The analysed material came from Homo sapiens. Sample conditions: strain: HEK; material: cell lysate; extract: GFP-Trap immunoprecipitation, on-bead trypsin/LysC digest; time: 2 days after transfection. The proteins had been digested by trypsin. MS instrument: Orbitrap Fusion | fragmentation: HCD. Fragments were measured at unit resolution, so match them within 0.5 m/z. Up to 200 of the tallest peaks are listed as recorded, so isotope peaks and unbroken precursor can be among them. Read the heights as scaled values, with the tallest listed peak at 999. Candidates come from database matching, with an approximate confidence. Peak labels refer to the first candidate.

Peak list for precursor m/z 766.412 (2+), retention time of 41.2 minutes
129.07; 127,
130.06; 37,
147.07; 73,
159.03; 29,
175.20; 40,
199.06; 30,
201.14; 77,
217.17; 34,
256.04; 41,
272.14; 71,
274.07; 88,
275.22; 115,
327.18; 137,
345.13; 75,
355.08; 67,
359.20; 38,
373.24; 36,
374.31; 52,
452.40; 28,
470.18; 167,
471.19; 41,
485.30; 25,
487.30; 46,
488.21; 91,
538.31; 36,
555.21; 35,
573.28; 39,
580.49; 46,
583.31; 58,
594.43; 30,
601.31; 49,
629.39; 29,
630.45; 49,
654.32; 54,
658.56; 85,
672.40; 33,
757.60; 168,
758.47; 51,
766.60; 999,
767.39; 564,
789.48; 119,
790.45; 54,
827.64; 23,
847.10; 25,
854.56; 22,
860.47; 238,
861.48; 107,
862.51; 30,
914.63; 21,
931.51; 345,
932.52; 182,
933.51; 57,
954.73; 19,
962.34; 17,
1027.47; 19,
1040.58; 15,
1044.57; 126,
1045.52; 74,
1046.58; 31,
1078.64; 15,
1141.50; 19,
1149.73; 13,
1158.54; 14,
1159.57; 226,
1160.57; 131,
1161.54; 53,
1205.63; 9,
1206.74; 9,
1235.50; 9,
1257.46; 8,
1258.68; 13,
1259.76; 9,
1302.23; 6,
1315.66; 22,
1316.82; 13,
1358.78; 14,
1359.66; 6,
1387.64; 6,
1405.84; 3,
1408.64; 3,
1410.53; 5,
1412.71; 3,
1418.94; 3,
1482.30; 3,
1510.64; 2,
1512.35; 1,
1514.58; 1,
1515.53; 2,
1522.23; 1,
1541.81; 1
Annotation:
129.07  y1-18
147.07  y1
199.06  b2-18
217.17  b2
256.04  b3-18
274.07  b3
275.22  y2
345.13  a4
355.08  b4-18
373.24  b4
374.31  y3
470.18  b5-18
487.30  y4
488.21  b5
573.28  a6
580.49  y11^2
583.31  b6-18
654.32  b7-18
658.56  y13^2
672.40  b7
757.60  precursor-18^2
789.48  y7
790.45  y7 13C
860.47  y8
861.48  y8 13C
931.51  y9
932.52  y9 13C
1044.57  y10
1141.50  b12-17
1158.54  b12
1159.57  y11
1160.57  y11 13C
1257.46  b13
1258.68  y12
1259.76  y12 13C
1315.66  y13
1316.82  y13 13C
Interpretation: ESGVDIAAGNMLVKK [very high]
Mods: none; Formula: C65H114N18O22S; Bonds covered: 11 of 14; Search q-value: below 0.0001; Protein match: Trifunctional purine biosynthetic protein adenosine-3 (GART, P22102); Order not fixed by the main ion series: E1-S2, G9-M11